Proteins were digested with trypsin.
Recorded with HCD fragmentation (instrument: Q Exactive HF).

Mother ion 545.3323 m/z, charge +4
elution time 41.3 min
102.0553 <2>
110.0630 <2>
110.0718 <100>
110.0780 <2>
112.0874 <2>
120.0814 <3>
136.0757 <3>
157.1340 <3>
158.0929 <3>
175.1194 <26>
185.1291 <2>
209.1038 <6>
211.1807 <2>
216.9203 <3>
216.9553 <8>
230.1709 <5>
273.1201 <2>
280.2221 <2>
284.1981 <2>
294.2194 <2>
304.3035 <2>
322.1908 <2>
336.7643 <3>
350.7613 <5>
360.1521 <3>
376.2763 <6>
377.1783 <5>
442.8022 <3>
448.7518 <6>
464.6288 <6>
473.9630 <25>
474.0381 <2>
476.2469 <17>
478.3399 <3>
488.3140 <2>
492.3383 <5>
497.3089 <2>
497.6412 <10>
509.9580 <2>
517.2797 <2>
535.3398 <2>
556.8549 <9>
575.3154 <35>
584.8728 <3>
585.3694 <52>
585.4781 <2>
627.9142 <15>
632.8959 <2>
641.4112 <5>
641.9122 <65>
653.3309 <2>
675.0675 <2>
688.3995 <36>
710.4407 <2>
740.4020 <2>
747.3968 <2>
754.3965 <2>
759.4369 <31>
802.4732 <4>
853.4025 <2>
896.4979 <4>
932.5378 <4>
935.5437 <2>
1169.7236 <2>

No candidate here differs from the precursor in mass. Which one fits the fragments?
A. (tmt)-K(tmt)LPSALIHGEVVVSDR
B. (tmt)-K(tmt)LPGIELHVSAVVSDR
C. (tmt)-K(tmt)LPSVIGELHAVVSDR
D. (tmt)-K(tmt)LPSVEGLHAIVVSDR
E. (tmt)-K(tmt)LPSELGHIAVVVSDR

Result: D, (tmt)-K(tmt)LPSVEGLHAIVVSDR.

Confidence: high
Peak assignments: 102.0553 is imm E, 110.0718 is imm H, 112.0874 is imm R-NH3, 157.1340 is int AI-CO, 158.0929 is y1-NH3, 175.1194 is y1, 185.1291 is int AI, 209.1038 is int HA, 230.1709 is whole tag, 273.1201 is y2-NH3, 284.1981 is int AIV, 294.2194 is b1^2, 350.7613 is b2^2, 360.1521 is y3-NH3, 377.1783 is y3, 442.8022 is b4^2, 448.7518 is y8^2, 473.9630 is b9^3, 476.2469 is y4, 492.3383 is b5^2, 497.6412 is b10^3, 535.3398 is b11^3, 556.8549 is b6^2, 575.3154 is y5, 585.3694 is b7^2, 641.9122 is b8^2, 688.3995 is y6, 710.4407 is b9^2, 759.4369 is y7, 896.4979 is y8, 1169.7236 is b7